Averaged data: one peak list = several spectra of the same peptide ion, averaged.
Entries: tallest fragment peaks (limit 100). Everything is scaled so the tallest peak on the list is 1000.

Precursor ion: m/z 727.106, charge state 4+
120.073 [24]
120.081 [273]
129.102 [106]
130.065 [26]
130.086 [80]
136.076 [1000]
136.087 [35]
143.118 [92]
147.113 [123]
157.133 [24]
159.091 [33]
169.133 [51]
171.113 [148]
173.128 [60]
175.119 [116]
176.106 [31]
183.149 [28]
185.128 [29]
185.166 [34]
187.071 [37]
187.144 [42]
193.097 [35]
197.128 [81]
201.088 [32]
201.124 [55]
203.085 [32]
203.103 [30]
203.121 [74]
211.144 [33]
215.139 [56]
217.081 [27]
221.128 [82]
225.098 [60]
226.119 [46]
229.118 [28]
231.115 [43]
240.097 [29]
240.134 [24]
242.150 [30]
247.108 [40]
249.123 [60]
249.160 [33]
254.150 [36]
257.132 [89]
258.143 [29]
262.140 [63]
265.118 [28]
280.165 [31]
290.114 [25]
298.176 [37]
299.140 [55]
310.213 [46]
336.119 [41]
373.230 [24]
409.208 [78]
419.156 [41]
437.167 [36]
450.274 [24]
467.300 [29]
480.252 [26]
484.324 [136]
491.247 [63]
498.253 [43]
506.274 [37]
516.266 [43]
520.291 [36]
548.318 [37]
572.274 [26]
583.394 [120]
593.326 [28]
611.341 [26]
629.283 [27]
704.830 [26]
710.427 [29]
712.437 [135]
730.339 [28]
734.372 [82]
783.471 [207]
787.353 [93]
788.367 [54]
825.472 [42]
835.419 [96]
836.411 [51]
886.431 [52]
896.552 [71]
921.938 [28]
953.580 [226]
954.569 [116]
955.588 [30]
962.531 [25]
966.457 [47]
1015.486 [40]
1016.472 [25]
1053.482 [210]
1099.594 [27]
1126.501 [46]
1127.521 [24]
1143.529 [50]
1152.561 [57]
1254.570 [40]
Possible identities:
1. RGEN[Deamidated]VGQELAGN[Deamidated]PKVAMVSMTGSVSAGEK (probable, 90%)
Calculated mass: 2904.3957 Da; Matched intensity: 17%; Cleavages seen: 7 of 28
Fragment assignments: 129.102 = y1-H2O, 130.065 = y2-NH3++, 130.086 = y1-NH3, 147.113 = y1, 258.143 = y2-H2O, 299.140 = b6-NH3++, 409.208 = y9-H2O++, 491.247 = y5, 734.372 = y8, 835.419 = y9, 836.411 = y9 isotope, 966.457 = y10, 1053.482 = y11, 1152.561 = y12

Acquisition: Species of origin: Escherichia coli. Note that fragmentation was by HCD.